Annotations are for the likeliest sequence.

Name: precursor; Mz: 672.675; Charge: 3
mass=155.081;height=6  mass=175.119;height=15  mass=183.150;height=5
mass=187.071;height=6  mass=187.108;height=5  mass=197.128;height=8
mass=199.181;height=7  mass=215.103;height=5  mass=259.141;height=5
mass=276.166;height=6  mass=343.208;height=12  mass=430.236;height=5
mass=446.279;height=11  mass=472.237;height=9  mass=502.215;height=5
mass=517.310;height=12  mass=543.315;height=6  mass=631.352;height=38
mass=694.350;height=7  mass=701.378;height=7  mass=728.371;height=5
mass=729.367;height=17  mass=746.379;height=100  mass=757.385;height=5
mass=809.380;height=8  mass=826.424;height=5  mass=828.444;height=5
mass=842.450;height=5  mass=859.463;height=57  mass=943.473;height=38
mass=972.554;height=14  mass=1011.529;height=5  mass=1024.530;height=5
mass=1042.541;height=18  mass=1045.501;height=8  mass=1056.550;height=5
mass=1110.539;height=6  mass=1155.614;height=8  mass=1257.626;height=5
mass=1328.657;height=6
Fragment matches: 175.119 is y1; 343.208 is y3; 757.385 is y7; 826.424 is b7; 694.350 is y13-NH3 2+
First choice: RGHNFTLNATFADIDPAR [90%]
Mods: none
Elemental formula: C88H134N28O27
Calculated mass: 2014.9973 Da
Explained intensity: 9%
Bonds covered: 4 of 17
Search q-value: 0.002
From protein: Intracellular protease/amidase/DJ-1/PfpI family (Rmet_0310, Q1LRN0)
Neutral mass: 2015.003 Da
Residues whose order the peaks leave open: R1-L7, N8-F11, A12-D15, P16-A17

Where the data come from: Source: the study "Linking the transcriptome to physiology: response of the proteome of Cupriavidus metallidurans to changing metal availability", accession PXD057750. Derived from Cupriavidus metallidurans CH34. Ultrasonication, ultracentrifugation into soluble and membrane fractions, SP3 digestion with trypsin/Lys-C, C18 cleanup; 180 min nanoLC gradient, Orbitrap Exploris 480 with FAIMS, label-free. Recorded for this sample: medium: Tris-buffered mineral salt medium with sodium gluconate. The proteins were cleaved with trypsin. Mass spectrometer Orbitrap Exploris 480, fragmentation HCD.